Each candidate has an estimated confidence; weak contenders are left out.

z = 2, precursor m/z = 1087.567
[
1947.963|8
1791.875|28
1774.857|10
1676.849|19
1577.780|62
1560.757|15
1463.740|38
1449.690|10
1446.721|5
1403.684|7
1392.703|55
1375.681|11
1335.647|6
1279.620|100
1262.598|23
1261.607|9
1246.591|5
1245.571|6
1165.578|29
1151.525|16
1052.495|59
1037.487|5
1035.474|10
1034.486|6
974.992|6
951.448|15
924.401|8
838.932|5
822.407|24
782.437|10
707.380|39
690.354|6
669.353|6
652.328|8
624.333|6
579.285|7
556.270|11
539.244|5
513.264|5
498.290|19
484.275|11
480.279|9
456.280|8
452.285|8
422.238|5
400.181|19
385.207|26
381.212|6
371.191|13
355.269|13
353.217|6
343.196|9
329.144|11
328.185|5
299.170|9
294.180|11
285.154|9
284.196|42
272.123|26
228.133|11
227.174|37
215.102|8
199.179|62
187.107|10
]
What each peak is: 294.180 -> y2; 422.238 -> y3; 707.380 -> y5; 822.407 -> y6; 951.448 -> y7; 1052.495 -> y8; 1165.578 -> y9; 1279.620 -> y10; 1392.703 -> y11; 1463.740 -> y12; 1577.780 -> y13; 1676.849 -> y14; 838.932 -> y14²⁺; 1791.875 -> y15; 1947.963 -> y17; 227.174 -> b2; 284.196 -> b3; 498.290 -> b5; 782.437 -> b8; 690.354 -> y5-NH3; 1034.486 -> y8-H2O; 1035.474 -> y8-NH3; 1261.607 -> y10-H2O; 1262.598 -> y10-NH3; 1375.681 -> y11-NH3; 1446.721 -> y12-NH3; 1560.757 -> y13-NH3; 1774.857 -> y15-NH3; 480.279 -> b5-H2O; 199.179 -> a2; 187.107 -> internal VD-CO; 215.102 -> internal VD; 228.133 -> internal IN; 272.123 -> internal GVD; 285.154 -> internal VNA; 299.170 -> internal NAI; 329.144 -> internal DVN; 371.191 -> internal GVDV; 385.207 -> internal IGVD; 400.181 -> internal DVNA
Match: LIGVDVNAINITEDREQFK
Est. probability: 99%
Competing matches: nothing close
Modified residues: none
Chemical formula: C95H156N26O32
Calculated monoisotopic mass: 2173.1379 Da
Intensity explained: 83%
Cleavages seen: 15 of 18
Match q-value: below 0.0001
Organism: Flavobacterium johnsoniae
Stretches of unproven order: R15-E16, F18-K19

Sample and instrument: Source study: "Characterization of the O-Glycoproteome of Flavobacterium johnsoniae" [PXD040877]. Sample origin: Flavobacterium johnsoniae UW101. Digest: trypsin. What were the spectra measured on? Orbitrap Fusion Lumos.